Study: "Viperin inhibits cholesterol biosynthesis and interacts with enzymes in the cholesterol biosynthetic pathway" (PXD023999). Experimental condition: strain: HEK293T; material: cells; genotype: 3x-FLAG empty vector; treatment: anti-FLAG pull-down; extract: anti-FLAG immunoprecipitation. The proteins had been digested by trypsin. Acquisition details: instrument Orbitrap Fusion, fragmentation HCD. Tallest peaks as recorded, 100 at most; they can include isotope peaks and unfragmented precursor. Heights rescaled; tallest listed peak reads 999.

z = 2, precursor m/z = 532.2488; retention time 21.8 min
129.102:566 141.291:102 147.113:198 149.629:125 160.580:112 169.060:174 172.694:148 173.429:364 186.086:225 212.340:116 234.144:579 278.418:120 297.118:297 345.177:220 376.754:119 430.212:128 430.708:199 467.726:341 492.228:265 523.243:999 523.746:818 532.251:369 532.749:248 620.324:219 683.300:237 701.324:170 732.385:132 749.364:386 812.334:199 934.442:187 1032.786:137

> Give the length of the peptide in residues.
It contains 9 residues.

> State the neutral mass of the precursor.
1062.483 Da, where the mass equals 2 times (m/z − 1.00728).

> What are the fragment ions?
ion	m/z
y1 +K	147.113
y2 +S	234.144
y4 +EE	492.228
y5 +K	620.324
y6 +E	749.364
y8 +GQ	934.442
y8^2	467.726
y1-18	129.102
y3-18	345.177
y7-18^2	430.212
y7-17^2	430.708
b2-18	169.060
b3-18	297.118
b6-18	683.300
b7-18	812.334
prec-18^2	523.243
prec^2	532.251
int(GQ)	186.086
prec-18^2 isotope	523.746
prec^2 isotope	532.749

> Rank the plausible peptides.
1) EGQEKEESK | 99%

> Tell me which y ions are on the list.
y1, y2, y4, y5, y6 and y8.